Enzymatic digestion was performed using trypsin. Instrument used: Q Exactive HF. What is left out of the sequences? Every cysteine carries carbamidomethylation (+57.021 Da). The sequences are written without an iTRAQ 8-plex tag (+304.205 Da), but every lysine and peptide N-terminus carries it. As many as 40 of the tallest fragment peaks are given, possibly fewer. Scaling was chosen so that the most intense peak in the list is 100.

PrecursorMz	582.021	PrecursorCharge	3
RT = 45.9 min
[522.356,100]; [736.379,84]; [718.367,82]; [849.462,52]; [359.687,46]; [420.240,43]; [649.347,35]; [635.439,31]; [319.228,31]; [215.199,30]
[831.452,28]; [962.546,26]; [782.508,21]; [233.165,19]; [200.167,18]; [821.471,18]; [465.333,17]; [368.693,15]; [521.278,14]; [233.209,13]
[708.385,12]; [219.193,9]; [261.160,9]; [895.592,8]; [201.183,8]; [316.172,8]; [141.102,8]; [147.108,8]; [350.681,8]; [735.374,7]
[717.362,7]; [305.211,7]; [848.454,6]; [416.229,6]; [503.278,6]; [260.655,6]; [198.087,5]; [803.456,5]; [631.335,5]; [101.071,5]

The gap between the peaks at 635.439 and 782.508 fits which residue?
The gap amounts to 147.069; the matching residue is phenylalanine (F) at residue mass 147.068.

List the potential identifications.
DTQSIIFLAK
Confidence in the match: 99%
Could also be: none close

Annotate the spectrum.
101.071 [Imm-Q], 233.165 [internal-IF-CO], 261.160 [internal-IF], 305.211 [intact tag], 420.240 [b1], 503.278 [b2-H2O], 522.356 [y2], 631.335 [b3-H2O], 635.439 [y3], 649.347 [b3], 708.385 [a4], 718.367 [b4-H2O], 736.379 [b4], 782.508 [y4], 821.471 [a5], 831.452 [b5-H2O], 849.462 [b5], 895.592 [y5], 962.546 [b6]

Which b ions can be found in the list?
b1, b3, b4, b5 and b6.

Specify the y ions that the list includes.
y2, y3, y4 and y5.